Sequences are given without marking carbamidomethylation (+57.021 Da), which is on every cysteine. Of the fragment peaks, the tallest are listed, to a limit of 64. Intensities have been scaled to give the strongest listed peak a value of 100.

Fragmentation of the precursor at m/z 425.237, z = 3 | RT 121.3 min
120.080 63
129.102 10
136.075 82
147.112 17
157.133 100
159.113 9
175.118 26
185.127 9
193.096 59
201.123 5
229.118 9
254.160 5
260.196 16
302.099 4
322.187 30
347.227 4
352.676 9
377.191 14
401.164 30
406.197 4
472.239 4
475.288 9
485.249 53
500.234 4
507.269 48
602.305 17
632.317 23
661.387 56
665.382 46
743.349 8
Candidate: VEGDVISVQSLK (confident)
Elemental formula: C55H96N14O20 | Monoisotopic mass: 1272.6925 Da | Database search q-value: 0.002 | From protein: Large ribosomal subunit protein uL15 (rplO, Q88QL6) | Stretches of unproven order: V1-E2, G3-D4, S7-V8
Fragment matches: [(129.10, "y1-H2O"), (147.11, "y1"), (201.12, "a2"), (229.12, "b2"), (260.20, "y2"), (302.10, "int EGD"), (322.19, "y6-H2O++"), (347.23, "y3"), (401.16, "b4"), (472.24, "a5"), (475.29, "y4"), (500.23, "b5"), (661.39, "y6")]

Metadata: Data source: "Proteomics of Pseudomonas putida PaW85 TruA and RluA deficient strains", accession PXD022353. Sample: Pseudomonas putida KT2440. Sample details: strain: PaW85 (KT2440 isogenic); material: whole cells; genotype: rluA deletion; medium: M9 glucose + casamino acids; time: mid-log phase. Protein digestion was performed with trypsin. Instrument for these spectra: LTQ Orbitrap XL.